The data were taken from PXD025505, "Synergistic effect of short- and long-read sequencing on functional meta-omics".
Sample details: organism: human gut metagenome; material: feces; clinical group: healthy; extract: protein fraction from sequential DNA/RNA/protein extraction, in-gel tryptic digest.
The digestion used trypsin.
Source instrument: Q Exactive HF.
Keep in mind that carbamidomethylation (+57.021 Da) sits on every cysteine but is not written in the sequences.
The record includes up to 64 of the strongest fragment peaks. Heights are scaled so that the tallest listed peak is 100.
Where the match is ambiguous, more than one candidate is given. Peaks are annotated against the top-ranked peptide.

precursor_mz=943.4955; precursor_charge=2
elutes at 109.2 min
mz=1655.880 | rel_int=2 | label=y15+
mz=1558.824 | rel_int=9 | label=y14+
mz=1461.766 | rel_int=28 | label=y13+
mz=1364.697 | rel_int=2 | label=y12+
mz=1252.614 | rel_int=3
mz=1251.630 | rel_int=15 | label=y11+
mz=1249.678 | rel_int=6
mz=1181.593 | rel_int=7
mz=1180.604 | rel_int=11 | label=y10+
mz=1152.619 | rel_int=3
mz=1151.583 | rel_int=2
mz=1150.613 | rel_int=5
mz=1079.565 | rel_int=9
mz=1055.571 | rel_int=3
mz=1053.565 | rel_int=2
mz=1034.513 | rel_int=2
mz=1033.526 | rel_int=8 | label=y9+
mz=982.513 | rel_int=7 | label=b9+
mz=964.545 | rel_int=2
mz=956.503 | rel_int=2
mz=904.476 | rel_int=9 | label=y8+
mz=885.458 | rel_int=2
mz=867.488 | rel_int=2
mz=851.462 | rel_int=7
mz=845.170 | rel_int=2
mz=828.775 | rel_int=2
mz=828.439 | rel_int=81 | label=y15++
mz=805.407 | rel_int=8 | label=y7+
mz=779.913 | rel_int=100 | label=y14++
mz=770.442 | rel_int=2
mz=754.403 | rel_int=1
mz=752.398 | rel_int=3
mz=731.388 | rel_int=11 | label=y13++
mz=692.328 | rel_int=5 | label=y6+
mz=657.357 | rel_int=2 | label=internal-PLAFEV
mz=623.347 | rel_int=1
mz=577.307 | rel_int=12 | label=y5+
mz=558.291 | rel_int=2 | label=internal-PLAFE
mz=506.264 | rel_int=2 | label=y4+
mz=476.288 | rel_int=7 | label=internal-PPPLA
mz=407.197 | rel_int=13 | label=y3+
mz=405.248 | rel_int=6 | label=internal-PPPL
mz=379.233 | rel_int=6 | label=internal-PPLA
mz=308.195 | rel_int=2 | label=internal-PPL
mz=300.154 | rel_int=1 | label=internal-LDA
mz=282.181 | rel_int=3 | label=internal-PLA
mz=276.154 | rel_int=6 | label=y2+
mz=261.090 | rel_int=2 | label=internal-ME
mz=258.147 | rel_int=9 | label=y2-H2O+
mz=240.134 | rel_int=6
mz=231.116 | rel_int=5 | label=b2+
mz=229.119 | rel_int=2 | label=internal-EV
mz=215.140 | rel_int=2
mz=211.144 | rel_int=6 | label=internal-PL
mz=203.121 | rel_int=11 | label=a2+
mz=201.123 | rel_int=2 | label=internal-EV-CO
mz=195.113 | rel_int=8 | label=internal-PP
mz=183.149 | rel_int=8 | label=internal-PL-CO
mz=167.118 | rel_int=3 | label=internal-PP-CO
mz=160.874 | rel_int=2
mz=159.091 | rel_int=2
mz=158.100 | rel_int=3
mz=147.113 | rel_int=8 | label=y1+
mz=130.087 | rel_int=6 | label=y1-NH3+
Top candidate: MVPPPLAFEVLDAVMEK (confidence 0.99)
Modifications: none
Elemental formula: C87H140N18O24S2
Precursor error: +1.9 ppm
Matched intensity: 84%
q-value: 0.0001